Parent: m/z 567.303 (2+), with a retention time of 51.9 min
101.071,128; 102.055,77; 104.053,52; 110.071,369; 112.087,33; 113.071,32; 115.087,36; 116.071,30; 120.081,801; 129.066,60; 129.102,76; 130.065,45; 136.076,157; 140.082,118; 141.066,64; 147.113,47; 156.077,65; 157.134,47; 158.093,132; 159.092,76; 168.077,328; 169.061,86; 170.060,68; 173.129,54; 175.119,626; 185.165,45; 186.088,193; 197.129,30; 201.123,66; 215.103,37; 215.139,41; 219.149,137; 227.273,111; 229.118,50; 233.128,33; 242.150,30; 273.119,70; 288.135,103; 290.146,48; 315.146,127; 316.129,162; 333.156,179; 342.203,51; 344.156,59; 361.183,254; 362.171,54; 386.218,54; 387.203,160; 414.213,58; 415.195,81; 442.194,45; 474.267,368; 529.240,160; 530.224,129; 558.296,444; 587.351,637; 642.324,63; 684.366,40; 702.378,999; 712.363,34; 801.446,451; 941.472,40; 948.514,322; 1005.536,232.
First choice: QGFVDLLADR, 99%
PTMs: none; Chemical formula: C50H80N14O16; Theoretical neutral mass: 1132.5877 Da; Explained intensity: 77%; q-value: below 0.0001; Neutral mass: 1132.591 Da; Residues the ladder does not order: none
Peaks accounted for: 101.07 [a1+]; 112.09 [Imm-R-NH3]; 120.08 [Imm-F]; 158.09 [a2+]; 168.08 [b2-H2O+]; 169.06 [b2-NH3+]; 175.12 [y1+]; 186.09 [b2+]; 201.12 [internal DL-CO]; 215.10 [internal VD]; 229.12 [internal DL]; 273.12 [y2-NH3+]; 290.15 [y2+]; 315.15 [b3-H2O+]; 316.13 [b3-NH3+]; 333.16 [b3+]; 342.20 [internal DLL]; 344.16 [y3-NH3+]; 361.18 [y3+]; 362.17 [internal FVD]; 414.21 [b4-H2O+]; 415.20 [b4-NH3+]; 474.27 [y4+]; 529.24 [b5-H2O+]; 530.22 [b5-NH3+]; 558.30 [precursor-H2O++]; 587.35 [y5+]; 642.32 [b6-H2O+]; 684.37 [y6-H2O+]; 702.38 [y6+]; 801.45 [y7+]; 941.47 [b9-H2O+]; 948.51 [y8+]; 1005.54 [y9+]

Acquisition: Enzyme: trypsin. Which fragmentation method? HCD.